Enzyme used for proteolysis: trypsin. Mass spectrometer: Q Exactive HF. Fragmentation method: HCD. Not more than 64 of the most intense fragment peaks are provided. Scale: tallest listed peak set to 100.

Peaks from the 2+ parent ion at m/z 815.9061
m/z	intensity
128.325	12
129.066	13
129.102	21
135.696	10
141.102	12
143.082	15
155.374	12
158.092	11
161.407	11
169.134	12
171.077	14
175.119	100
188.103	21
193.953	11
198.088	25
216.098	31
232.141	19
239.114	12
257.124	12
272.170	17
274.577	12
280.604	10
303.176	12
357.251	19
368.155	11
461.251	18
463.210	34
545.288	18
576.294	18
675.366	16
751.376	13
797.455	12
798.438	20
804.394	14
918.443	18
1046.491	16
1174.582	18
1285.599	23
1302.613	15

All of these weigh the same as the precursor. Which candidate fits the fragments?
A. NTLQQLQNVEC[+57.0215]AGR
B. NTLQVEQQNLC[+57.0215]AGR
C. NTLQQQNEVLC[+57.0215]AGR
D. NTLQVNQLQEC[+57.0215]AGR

C, peptide NTLQQQNEVLC[+57.0215]AGR.

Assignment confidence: very high
Peak labels: 129.066 is internal AG, 158.092 is y1-17, 175.119 is y1, 188.103 is a2, 198.088 is b2-18, 216.098 is b2, 232.141 is y2, 257.124 is internal QQ, 303.176 is y3, 463.210 is y4, 576.294 is y5, 675.366 is y6, 804.394 is y7, 918.443 is y8, 1046.491 is y9, 1174.582 is y10, 1285.599 is y11-17, 1302.613 is y11